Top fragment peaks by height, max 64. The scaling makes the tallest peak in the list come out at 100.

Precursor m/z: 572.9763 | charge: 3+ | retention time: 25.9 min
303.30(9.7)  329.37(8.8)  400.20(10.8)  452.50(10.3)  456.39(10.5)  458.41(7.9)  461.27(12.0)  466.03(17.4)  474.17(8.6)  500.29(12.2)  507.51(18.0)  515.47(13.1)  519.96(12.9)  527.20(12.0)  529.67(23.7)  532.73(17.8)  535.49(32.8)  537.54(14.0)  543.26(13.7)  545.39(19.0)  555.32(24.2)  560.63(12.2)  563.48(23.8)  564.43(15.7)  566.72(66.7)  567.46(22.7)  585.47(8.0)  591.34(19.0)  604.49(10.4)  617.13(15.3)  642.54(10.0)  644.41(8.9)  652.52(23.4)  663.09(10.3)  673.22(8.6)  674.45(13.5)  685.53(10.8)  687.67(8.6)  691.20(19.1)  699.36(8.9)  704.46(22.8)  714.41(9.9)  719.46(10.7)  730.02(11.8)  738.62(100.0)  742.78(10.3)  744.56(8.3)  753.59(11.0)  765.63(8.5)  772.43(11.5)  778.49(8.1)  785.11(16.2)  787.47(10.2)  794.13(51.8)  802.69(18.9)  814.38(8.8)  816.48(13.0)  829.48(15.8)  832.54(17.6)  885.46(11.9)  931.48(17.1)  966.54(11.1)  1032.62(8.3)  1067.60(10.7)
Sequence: LKD[Carbamidomethyl]AAEEAKIELSSR
Chance of being right: 75%
Other candidates: LKDAAE[Carbamidomethyl]EAKIELSSR [5%]; something else [20%]
The doubt is over which residue is modified.
Precursor neutral mass: 1715.907 Da
Peak labels (best match): 452.50 = y8^2, 507.51 = b9^2, 535.49 = y14^3, 591.34 = y5, 617.13 = y11^2, 652.52 = y12^2, 704.46 = y6, 738.62 = y13^2, 802.69 = y14^2, 814.38 = b7, 832.54 = y7, 885.46 = b8, 1032.62 = y9

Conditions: Experimental condition: run type: fraction series; organism: Candidatus Nanohaloarchaeum antarcticus with Halorubrum lacusprofundi (enrichment co-culture); material: cells (whole cell protein extract); extract: SDS-PAGE gel slice, in-gel trypsin digest; fraction: gel slice 95-175 kDa. The peptides come from proteins digested with trypsin. Measured on Orbitrap Fusion Lumos. Expect fragment mass errors of up to 0.5 m/z.